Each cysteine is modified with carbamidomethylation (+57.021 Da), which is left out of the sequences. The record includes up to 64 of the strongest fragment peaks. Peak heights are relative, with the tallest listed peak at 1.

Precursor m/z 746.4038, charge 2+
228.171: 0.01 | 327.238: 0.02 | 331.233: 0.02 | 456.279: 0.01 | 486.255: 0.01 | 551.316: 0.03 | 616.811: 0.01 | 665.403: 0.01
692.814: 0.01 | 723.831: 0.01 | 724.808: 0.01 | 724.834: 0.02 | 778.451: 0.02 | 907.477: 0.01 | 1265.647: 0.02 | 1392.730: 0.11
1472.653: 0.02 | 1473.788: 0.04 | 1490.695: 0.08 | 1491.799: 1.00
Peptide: VKVEEENIGYALK
Est. probability: 99%
Calculated mass: 1490.7981 Da
Error: -3.4 ppm
Matched intensity: 84%
Backbone bonds with an ion: 9 of 12
From protein: Alpha-factor-transporting ATPase (STE6, P12866)
Precursor neutral mass: 1490.793 Da
Residues whose order the peaks leave open: N7-I8, G9-Y10, L12-K13
Peak labels:
228.171  b2
327.238  b3
331.233  y3
456.279  b4
551.316  y5
616.811  b11++
778.451  y7
907.477  y8
1392.730  y12
1491.799  parent

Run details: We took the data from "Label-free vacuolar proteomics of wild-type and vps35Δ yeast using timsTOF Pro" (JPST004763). This one is from Saccharomyces cerevisiae. Vacuoles were isolated from wild-type and vps35 deletion Saccharomyces cerevisiae grown to stationary phase and analysed by label-free proteomics. The aim was to identify retromer cargoes that accumulate in vacuoles when the retromer subunit Vps35 is missing. Isolated vacuoles digested with the iST kit; label-free DDA-PASEF on a timsTOF Pro; searched against UniProt yeast with PEAKS Studio X at 1% FDR. Experimental condition: strain: BY4741; material: isolated vacuoles; genotype: vps35 deletion; time: stationary phase. Digestion enzyme: trypsin. Spectra were acquired on timsTOF Pro.